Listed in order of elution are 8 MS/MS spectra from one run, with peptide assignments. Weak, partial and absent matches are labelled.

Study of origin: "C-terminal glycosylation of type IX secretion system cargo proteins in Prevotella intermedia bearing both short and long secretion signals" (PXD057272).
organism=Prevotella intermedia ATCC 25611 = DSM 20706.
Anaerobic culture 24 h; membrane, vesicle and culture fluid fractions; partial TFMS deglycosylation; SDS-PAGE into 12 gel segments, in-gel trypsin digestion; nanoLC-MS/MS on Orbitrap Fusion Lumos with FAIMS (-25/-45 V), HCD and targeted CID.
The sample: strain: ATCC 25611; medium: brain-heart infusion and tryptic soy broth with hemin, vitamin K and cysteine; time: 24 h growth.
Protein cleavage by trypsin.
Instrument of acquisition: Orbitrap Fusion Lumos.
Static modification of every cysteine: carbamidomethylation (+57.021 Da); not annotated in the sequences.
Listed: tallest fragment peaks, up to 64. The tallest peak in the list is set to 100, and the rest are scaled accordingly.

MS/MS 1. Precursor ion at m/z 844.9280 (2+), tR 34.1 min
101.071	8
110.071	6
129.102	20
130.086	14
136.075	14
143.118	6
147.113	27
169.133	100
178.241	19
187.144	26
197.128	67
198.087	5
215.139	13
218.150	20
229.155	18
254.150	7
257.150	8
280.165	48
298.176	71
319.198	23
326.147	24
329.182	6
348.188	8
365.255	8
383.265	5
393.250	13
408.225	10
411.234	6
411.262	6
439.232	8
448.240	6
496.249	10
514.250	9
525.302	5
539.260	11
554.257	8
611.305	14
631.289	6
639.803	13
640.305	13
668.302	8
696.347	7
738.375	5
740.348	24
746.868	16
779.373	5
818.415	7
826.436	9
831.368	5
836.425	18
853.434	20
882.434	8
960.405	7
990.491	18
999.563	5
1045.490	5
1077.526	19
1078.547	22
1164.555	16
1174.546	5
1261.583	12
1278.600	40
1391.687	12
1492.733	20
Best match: (+26)-GITINSSHIEYETAK (0.85)
Matched intensity: 78%
From protein: Elongation factor Tu (tuf, A0A2A6EK37)
Protein's organism: Prevotella intermedia
Annotated peaks: {"imm. H": 110.07, "y1-H2O": 129.10, "y1-NH3": 130.09, "imm. Y": 136.08, "y1": 147.11, "a2": 169.13, "int IT-CO": 187.14, "b2": 197.13, "int IT": 215.14, "y2": 218.15, "b3-H2O": 280.17, "b3": 298.18, "y3": 319.20, "int TIN": 329.18, "a4": 383.27, "b4-H2O": 393.25, "b4": 411.26, "y4": 448.24, "b5": 525.30, "y9++": 539.26, "y5": 611.31, "y11-NH3++": 631.29, "y11++": 639.80, "y11++ 13C": 640.31, "y12++": 696.35, "y6": 740.35, "y13++": 746.87, "b8-H2O": 818.42, "b8": 836.43, "y7": 853.43, "y8": 990.49, "y9": 1077.53, "b10": 1078.55, "y10": 1164.56, "y11-NH3": 1261.58, "y11": 1278.60, "y12": 1391.69, "y13": 1492.73}

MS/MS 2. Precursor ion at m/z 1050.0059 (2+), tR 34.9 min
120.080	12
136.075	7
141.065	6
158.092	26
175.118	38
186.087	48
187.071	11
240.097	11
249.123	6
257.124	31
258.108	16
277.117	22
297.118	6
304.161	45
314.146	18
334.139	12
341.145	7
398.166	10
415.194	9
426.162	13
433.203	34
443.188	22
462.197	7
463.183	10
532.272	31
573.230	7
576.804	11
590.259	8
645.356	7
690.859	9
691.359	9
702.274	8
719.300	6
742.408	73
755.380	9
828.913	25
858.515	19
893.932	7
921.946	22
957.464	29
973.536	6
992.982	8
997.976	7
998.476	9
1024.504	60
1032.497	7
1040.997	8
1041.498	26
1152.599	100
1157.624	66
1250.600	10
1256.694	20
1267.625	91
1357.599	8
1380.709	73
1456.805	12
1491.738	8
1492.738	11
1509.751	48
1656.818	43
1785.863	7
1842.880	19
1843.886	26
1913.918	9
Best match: NAAGEFELDKN(-nh3)GQPIVEER (0.45); else NAAGEFELDKNGQ(-nh3)PIVEER (0.25)
These differ only in where the modification sits.
Annotated peaks under the best match: {"imm. F": 120.08, "a2": 158.09, "y1": 175.12, "b2": 186.09, "int GE": 187.07, "b3-NH3": 240.10, "int EF-CO": 249.12, "b3": 257.12, "int AGE": 258.11, "int EF": 277.12, "b4-NH3": 297.12, "y2": 304.16, "b4": 314.15, "int GEF": 334.14, "int DKN(-nh3)": 341.15, "int DKN(-nh3)G": 398.17, "y3-H2O": 415.19, "b5-NH3": 426.16, "y3": 433.20, "b5": 443.19, "int GEFE": 463.18, "y4": 532.27, "b6-NH3": 573.23, "y10++": 576.80, "b6": 590.26, "y5": 645.36, "y12++": 690.86, "y12++ 13C": 691.36, "b7-NH3": 702.27, "b7": 719.30, "y6": 742.41, "y13++": 755.38, "y14++": 828.91, "y16++": 921.95, "y17++": 957.46, "y18++": 992.98, "y9": 1024.50, "precursor-H2O++": 1041.00, "precursor-NH3++": 1041.50, "y10": 1152.60, "y11-NH3": 1250.60, "y11": 1267.63, "b13": 1357.60, "y12": 1380.71, "y13-H2O": 1491.74, "y13-NH3": 1492.74, "y13": 1509.75, "y14": 1656.82, "y15": 1785.86, "y16": 1842.88, "y16 13C": 1843.89, "y17": 1913.92}

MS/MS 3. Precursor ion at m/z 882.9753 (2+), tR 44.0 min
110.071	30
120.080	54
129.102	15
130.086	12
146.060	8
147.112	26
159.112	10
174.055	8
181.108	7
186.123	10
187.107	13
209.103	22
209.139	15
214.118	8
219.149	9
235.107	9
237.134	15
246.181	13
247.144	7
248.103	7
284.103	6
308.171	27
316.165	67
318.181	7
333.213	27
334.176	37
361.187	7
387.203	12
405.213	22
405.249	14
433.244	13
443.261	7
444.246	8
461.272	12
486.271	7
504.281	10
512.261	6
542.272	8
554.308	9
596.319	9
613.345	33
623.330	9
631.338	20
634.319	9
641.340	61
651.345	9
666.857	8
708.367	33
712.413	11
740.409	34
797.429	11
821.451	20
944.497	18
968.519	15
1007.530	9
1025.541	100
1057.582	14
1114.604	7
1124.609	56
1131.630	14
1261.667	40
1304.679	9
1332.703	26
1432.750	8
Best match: VSFVAHVGFLGW(kyn)QSVK (0.90)
Elemental formula: C84H125N21O21
Matched intensity: 91%
Annotated peaks: {"imm. H": 110.07, "imm. F": 120.08, "y1-H2O": 129.10, "y1-NH3": 130.09, "y1": 147.11, "a2": 159.11, "int AH-CO": 181.11, "b2": 187.11, "int AH": 209.10, "int HV-CO": 209.14, "int FV-CO": 219.15, "int SF": 235.11, "int HV": 237.13, "y2": 246.18, "int FV": 247.14, "int GW(kyn)": 248.10, "int VAH": 308.17, "b3-H2O": 316.17, "int FVA": 318.18, "y3": 333.21, "b3": 334.18, "int LGW(kyn)": 361.19, "int SFVA": 405.21, "a4": 405.25, "b4": 433.24, "y4-H2O": 443.26, "y4-NH3": 444.25, "y4": 461.27, "b5-H2O": 486.27, "b5": 504.28, "a6": 613.35, "b6-H2O": 623.33, "y11++": 631.34, "y5-NH3": 634.32, "b6": 641.34, "y5": 651.35, "y12++": 666.86, "y6": 708.37, "a7": 712.41, "b7": 740.41, "b8": 797.43, "y7": 821.45, "b9": 944.50, "y8": 968.52, "y9-H2O": 1007.53, "y9": 1025.54, "b10": 1057.58, "b11": 1114.60, "y10": 1124.61, "y11": 1261.67, "b12": 1304.68, "y12": 1332.70}

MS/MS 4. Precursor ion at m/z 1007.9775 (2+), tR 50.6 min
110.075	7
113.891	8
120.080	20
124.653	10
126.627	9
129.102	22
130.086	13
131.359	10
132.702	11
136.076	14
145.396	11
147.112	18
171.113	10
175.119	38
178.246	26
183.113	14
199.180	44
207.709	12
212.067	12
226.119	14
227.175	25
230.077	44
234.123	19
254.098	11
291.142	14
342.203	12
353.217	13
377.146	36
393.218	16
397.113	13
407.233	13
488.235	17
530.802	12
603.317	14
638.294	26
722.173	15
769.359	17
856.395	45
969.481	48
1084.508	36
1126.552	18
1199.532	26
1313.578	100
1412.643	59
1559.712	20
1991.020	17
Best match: LIDNFVNDDLSNW(diox)YVR (0.85)
Elemental formula: C90H131N23O30
Matched intensity: 62%
From protein: Isoleucine--tRNA ligase (ileS, A0AAD1BKA8)
Protein's organism: Prevotella intermedia
Annotated peaks: {"imm. F": 120.08, "imm. Y": 136.08, "y1": 175.12, "a2": 199.18, "b2": 227.18, "int DN": 230.08, "b3": 342.20, "int DNF": 377.15, "b5": 603.32, "y4-NH3": 638.29, "y5": 769.36, "y6": 856.40, "y7": 969.48, "y8": 1084.51, "y9": 1199.53, "y10": 1313.58, "y11": 1412.64, "y12": 1559.71}

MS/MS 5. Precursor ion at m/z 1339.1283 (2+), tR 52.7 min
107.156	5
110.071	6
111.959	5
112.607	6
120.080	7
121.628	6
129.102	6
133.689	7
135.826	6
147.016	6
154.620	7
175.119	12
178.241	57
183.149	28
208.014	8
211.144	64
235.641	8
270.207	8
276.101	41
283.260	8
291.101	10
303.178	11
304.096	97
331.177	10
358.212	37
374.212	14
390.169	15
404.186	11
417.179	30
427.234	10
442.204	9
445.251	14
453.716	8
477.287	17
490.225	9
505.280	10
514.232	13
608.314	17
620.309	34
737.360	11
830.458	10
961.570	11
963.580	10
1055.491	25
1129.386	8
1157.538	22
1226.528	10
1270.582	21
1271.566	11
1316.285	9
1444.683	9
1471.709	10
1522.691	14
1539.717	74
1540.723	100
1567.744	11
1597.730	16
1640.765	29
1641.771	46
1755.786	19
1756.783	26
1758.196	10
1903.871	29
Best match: unassigned

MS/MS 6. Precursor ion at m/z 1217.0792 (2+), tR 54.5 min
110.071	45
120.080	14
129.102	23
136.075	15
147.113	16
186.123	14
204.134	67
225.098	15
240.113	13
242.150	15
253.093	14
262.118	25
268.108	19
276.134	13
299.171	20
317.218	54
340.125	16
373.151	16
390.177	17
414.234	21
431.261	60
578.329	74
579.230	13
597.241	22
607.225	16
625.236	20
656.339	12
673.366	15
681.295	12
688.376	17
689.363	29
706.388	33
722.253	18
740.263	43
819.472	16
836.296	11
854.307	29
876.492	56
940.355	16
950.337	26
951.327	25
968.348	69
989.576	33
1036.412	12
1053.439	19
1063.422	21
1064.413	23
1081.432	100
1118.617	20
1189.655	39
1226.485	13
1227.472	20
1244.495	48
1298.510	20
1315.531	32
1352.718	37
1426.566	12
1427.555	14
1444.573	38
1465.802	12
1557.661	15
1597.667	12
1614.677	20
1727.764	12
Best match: (ac)-GWDSHDNNLYAELGLQFNLGK (0.85)
Elemental formula: C109H157N29O35
Matched intensity: 94%
Annotated peaks: {"imm. H": 110.07, "imm. F": 120.08, "y1-H2O": 129.10, "imm. Y": 136.08, "y1": 147.11, "y2-H2O": 186.12, "y2": 204.13, "int SH": 225.10, "int LQ": 242.15, "int HD": 253.09, "int FN": 262.12, "b2-H2O": 268.11, "int QF": 276.13, "int GLQ": 299.17, "y3": 317.22, "int DSH": 340.13, "a3": 373.15, "int QFN": 390.18, "y4-NH3": 414.23, "y4": 431.26, "y5": 578.33, "a5": 597.24, "b5-H2O": 607.23, "b5": 625.24, "y6-NH3": 689.36, "y6": 706.39, "b6-H2O": 722.25, "b6": 740.26, "y7": 819.47, "b7-H2O": 836.30, "b7": 854.31, "y8": 876.49, "a8": 940.36, "b8-H2O": 950.34, "b8-NH3": 951.33, "b8": 968.35, "y9": 989.58, "a9": 1053.44, "b9-H2O": 1063.42, "b9-NH3": 1064.41, "b9": 1081.43, "y10": 1118.62, "y11": 1189.66, "b10-H2O": 1226.49, "b10-NH3": 1227.47, "b10": 1244.50, "b11-NH3": 1298.51, "b11": 1315.53, "y12": 1352.72, "b12-H2O": 1426.57, "b12-NH3": 1427.56, "b12": 1444.57, "y13": 1465.80, "b13": 1557.66, "b14-NH3": 1597.67, "b14": 1614.68, "b15": 1727.76}

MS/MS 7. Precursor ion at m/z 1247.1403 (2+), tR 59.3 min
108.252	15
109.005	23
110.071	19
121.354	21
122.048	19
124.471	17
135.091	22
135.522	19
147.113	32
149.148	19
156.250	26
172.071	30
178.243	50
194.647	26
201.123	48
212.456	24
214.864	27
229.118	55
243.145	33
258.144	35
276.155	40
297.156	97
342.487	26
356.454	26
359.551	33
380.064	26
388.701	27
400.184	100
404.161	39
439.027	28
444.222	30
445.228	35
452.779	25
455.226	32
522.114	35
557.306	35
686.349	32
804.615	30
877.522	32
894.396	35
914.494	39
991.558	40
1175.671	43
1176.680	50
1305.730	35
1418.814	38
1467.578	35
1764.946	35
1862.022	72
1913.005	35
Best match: DLNGMTPAQFLEALN(deam)KNFIVEK (0.40); else DLNGMTPAQ(deam)FLEALNKNFIVEK (0.05)
These differ only in where the modification sits.
Annotated peaks under the best match: {"y1": 147.11, "a2": 201.12, "b2": 229.12, "y2-H2O": 258.14, "y2": 276.16, "int PAQ": 297.16, "b4": 400.18, "int NGMT": 404.16, "y7": 877.52, "y10": 1176.68, "y11": 1305.73, "y12": 1418.81, "y15": 1764.95, "y16": 1862.02}

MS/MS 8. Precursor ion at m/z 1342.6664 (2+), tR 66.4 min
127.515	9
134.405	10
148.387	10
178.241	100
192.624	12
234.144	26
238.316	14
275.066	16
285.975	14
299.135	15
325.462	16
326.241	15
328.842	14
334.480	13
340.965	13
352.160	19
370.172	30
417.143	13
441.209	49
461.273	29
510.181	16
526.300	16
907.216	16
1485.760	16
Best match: (ac)-ANAAALQGSLDQSLNNANSNNINISK (0.40)
Annotated peaks: {"y2": 234.14, "b3": 299.14, "b4-H2O": 352.16, "b4": 370.17, "b5": 441.21, "y4": 461.27}